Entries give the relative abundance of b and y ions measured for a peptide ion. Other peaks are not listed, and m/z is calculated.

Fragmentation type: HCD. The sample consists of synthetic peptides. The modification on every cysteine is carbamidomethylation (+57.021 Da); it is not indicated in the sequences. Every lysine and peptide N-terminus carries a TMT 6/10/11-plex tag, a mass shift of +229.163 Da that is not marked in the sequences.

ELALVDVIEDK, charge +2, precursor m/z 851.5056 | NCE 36
• mz 1343.798 abund 170 y10
• mz 1326.735 abund 160 b10
• mz 1230.714 abund 200 y9
• mz 1211.708 abund 110 b9
• mz 1159.677 abund 250 y8
• mz 1082.666 abund 100 b8
• mz 1046.593 abund 360 y7
• mz 969.582 abund 390 b7
• mz 947.525 abund 390 y6
• mz 870.513 abund 889 b6
• mz 832.498 abund 350 y5
• mz 755.486 abund 380 b5
• mz 733.429 abund 310 y4
• mz 656.418 abund 789 b4
• mz 620.345 abund 290 y3
• mz 543.334 abund 929 b3
• mz 491.303 abund 310 y2
• mz 472.297 abund 589 b2
• mz 376.276 abund 999 y1
• mz 359.213 abund 699 b1

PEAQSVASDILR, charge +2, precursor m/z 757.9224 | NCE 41
• mz 1114.558 abund 80 b9
• mz 1059.579 abund 60 y10
• mz 912.499 abund 50 b7
• mz 860.484 abund 40 y8
• mz 841.462 abund 100 b6
• mz 773.452 abund 20 y7
• mz 742.393 abund 210 b5
• mz 674.383 abund 60 y6
• mz 655.361 abund 200 b4
• mz 603.346 abund 20 y5
• mz 527.303 abund 170 b3
• mz 516.314 abund 50 y4
• mz 456.266 abund 360 b2
• mz 401.287 abund 769 y3
• mz 288.203 abund 140 y2
• mz 175.119 abund 999 y1

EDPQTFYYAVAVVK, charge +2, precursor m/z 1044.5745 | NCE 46
• mz 1344.631 abund 10 b9
• mz 1273.594 abund 10 b8
• mz 1110.531 abund 50 b7
• mz 947.467 abund 80 b6
• mz 800.399 abund 100 b5
• mz 744.518 abund 20 y5
• mz 699.351 abund 140 b4
• mz 645.450 abund 70 y4
• mz 574.413 abund 50 y3
• mz 571.292 abund 40 b3
• mz 475.344 abund 140 y2
• mz 474.240 abund 999 b2
• mz 376.276 abund 260 y1
• mz 359.213 abund 270 b1

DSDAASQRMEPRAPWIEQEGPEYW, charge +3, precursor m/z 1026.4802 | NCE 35
• mz 1757.828 abund 140 y14
• mz 1367.122 abund 120 y23^2
• mz 1355.640 abund 70 b22^2
• mz 1320.605 abund 80 b10
• mz 1266.092 abund 280 y21^2
• mz 1242.592 abund 80 b20^2
• mz 1230.574 abund 40 y20^2
• mz 1214.082 abund 60 b19^2
• mz 1191.562 abund 60 b9
• mz 1085.531 abund 150 b17^2
• mz 964.468 abund 290 b15^2
• mz 904.421 abund 789 b7
• mz 822.902 abund 40 b13^2
• mz 787.383 abund 130 b12^2
• mz 776.362 abund 60 b6
• mz 689.330 abund 100 b5
• mz 660.806 abund 999 b10^2
• mz 651.277 abund 80 y5
• mz 618.293 abund 80 b4
• mz 596.285 abund 100 b9^2
• mz 594.256 abund 100 y4
• mz 547.256 abund 619 b3
• mz 530.765 abund 280 b8^2
• mz 432.229 abund 50 b2
• mz 368.160 abund 290 y2
• mz 345.197 abund 280 b1
• mz 205.097 abund 260 y1